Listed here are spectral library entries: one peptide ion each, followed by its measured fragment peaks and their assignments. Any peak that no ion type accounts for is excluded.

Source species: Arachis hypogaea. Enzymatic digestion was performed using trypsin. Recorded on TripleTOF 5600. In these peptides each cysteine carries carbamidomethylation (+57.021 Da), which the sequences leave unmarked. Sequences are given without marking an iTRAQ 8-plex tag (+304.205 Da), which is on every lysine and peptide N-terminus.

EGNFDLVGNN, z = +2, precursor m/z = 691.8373
133.060 16 "y_1"
230.076 12 "y_2-NH3"
247.103 8 "y_2"
263.104 4 "internal FD"
287.097 13 "y_3-NH3"
304.121 4 "y_3"
386.169 6 "y_4-NH3"
406.258 3 "a_1"
434.262 15 "b_1"
491.266 5 "b_2"
577.330 4 "a_3"
588.285 4 "b_3-NH3"
605.317 28 "b_3"
752.391 9 "b_4"
850.386 5 "b_5-NH3"
867.408 100 "b_5"
980.493 26 "b_6"
1079.555 11 "b_7"
1136.565 3 "b_8"
Conf.: 0.99